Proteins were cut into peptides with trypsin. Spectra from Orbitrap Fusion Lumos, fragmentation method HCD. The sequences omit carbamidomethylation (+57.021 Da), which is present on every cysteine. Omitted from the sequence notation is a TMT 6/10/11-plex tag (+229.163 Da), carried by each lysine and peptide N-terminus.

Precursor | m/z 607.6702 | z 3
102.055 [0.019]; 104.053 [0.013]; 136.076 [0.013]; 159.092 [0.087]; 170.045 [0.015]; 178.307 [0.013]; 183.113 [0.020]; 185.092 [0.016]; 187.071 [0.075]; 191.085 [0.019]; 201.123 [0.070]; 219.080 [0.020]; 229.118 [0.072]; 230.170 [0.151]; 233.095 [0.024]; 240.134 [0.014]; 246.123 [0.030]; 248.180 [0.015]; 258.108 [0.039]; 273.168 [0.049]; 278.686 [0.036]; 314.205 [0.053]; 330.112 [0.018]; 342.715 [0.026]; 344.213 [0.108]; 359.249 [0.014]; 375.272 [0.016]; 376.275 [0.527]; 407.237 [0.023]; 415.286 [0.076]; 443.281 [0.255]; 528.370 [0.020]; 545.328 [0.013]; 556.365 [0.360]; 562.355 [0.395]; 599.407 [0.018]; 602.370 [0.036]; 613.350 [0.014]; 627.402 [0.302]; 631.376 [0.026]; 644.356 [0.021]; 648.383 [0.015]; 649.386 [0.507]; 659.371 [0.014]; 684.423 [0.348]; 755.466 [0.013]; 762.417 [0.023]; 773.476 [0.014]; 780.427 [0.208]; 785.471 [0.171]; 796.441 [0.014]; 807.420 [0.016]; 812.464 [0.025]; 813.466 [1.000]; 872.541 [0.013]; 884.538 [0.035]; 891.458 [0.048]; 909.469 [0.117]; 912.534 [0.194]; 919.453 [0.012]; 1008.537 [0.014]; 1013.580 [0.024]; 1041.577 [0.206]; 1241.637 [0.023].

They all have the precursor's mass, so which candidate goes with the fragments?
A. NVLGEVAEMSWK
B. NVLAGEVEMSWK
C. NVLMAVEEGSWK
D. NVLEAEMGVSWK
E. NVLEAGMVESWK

Choose B, NVLAGEVEMSWK. The counts of b and y ions that match are 10 for A, 14 for B, 6 for C, 6 for D and 8 for E.

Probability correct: 99%
Labelled peaks: immonium E at 102.055; immonium M at 104.053; immonium W at 159.092; internal GE at 187.071; internal MS-CO at 191.085; internal EV-CO at 201.123; internal MS at 219.080; internal EV at 229.118; whole tag at 230.170; internal AGE at 258.108; y2-NH3²⁺ at 273.168; b1 at 344.213; y1-NH3 at 359.249; y1 at 376.275; a2 at 415.286; b2 at 443.281; a3 at 528.370; y2-NH3 at 545.328; b3 at 556.365; y2 at 562.355; a4 at 599.407; b4 at 627.402; y3-H2O at 631.376; y3 at 649.386; b5 at 684.423; y4-H2O at 762.417; y4 at 780.427; a6 at 785.471; b6-NH3 at 796.441; b6 at 813.466; a7 at 884.538; y5-H2O at 891.458; y5 at 909.469; b7 at 912.534; y6 at 1008.537; a8 at 1013.580; b8 at 1041.577; b10-H2O at 1241.637